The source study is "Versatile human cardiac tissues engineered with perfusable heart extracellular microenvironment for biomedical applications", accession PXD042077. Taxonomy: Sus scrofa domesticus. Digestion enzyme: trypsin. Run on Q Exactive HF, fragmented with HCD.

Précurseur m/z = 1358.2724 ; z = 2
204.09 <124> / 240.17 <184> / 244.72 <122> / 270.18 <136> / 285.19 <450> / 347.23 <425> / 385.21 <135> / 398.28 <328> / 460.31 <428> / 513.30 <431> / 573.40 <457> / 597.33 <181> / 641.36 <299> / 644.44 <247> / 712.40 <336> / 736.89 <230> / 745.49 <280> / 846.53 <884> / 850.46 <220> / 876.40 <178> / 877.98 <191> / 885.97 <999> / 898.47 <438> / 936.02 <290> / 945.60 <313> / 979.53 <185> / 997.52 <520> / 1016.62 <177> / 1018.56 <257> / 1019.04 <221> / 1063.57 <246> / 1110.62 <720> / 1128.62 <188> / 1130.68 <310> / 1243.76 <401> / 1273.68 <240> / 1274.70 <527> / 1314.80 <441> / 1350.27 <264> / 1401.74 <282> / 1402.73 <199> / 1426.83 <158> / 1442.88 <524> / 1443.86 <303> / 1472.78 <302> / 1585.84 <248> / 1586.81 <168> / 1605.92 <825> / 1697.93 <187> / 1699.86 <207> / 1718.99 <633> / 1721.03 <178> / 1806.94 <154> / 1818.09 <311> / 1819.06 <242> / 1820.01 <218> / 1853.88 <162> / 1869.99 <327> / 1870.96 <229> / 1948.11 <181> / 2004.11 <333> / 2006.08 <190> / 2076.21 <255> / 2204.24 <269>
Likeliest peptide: [Carbamidomethyl]-VKLDQAGEVLYQALNAVTTAILTVK
Est. probability: 45%
Next best: VK[Carbamidomethyl]LDQAGEVLYQALNAVTTAILTVK, 20%
The doubt is over which residue is modified.
Measured neutral mass: 2714.530 Da
Peak assignments, taking the likeliest candidate:
ion	m/z
b2	285.19
y3	347.23
b3	398.28
y4	460.31
b4	513.30
y5	573.40
b5	641.36
y6	644.44
b6	712.40
b13^2+	736.89
y7	745.49
y8	846.53
b15^2+	850.46
b16^2+	885.97
b8	898.47
y9	945.60
b9-H2O	979.53
b20-NH3^2+	1063.57
b10	1110.62
b21^2+	1128.62
y11	1130.68
y12	1243.76
b11	1273.68
y13	1314.80
b12	1401.74
y14	1442.88
b13	1472.78
b14	1585.84
y15	1605.92
y17	1818.09
b17	1869.99